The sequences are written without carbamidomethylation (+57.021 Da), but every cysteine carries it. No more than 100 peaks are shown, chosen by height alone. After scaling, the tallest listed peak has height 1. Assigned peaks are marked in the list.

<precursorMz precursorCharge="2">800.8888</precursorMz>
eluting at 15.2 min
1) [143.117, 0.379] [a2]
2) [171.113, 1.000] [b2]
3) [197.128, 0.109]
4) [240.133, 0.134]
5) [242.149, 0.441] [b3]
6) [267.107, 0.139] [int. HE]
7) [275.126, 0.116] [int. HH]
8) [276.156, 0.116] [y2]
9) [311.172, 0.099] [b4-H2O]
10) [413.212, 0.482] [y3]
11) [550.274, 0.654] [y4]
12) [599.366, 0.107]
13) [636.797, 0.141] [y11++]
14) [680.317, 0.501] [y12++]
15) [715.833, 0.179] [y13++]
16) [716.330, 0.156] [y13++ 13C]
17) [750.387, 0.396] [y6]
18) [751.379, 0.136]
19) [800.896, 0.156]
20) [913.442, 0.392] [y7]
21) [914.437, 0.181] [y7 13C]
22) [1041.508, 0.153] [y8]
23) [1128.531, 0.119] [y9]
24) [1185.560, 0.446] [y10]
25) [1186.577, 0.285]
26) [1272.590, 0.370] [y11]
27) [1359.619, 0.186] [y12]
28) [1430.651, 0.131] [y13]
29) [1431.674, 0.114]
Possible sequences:
1) VAASSGSQYSIHHEK (99%)
Mods: none
Monoisotopic mass: 1599.7641 Da
Error: -0.7 ppm
Share of listed intensity explained: 87%
Bond coverage: 11 of 14
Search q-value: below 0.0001
Protein: Drebrin-like protein (DPMN_098382, A0A9D4R6M6)
Protein's organism: Dreissena polymorpha
Measured neutral mass: 1599.763 Da
Residues whose order the peaks leave open: V1-A2, S10-I11, E14-K15

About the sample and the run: The sample analysed here came from Dreissena polymorpha. Proteins run briefly into SDS-PAGE, excised as a single band, trypsin digested; peptides analysed by LC-MS/MS on a Q Exactive HF. Proteins were proteolysed with trypsin.